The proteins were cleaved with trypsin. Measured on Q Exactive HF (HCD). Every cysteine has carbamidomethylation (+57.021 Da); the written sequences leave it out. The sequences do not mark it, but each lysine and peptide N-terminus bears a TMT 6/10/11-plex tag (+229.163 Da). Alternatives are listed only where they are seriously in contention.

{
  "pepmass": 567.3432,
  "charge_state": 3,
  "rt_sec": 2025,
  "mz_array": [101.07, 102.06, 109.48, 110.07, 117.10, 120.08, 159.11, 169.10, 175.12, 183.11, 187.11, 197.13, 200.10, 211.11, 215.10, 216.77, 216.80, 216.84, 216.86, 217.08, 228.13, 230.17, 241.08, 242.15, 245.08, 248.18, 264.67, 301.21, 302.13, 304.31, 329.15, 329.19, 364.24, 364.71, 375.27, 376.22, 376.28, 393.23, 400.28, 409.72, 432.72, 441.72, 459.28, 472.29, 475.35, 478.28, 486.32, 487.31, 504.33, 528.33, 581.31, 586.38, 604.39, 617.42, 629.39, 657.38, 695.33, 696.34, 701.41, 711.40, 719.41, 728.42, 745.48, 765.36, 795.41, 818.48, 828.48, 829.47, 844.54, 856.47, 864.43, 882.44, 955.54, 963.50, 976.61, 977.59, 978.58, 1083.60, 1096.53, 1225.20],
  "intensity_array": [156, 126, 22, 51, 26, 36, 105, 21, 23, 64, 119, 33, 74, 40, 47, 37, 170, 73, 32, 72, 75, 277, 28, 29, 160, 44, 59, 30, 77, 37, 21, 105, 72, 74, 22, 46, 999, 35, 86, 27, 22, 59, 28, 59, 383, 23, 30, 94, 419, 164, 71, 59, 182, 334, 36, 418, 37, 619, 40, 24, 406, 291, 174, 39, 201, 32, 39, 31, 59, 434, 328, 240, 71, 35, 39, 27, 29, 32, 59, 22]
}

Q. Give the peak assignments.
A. 376.28 (y1), 504.33 (y2), 617.42 (y3), 745.48 (y4), 844.54 (y5), 400.28 (b2), 528.33 (b3), 657.38 (b4), 728.42 (b5), 856.47 (b6), 955.54 (b7), 1083.60 (b8), 487.31 (y2-NH3), 828.48 (a6), 101.07 (Q immonium), 102.06 (E immonium), 230.17 (whole tag)

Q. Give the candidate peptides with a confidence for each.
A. GIQEAQVQLQK (99%)

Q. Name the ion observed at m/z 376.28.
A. Peak at m/z 376.28, assigned y1: the last residue (K), charge 1+.

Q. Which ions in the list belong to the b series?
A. b2, b3, b4, b5, b6, b7 and b8.

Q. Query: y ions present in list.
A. y1, y2, y3, y4 and y5.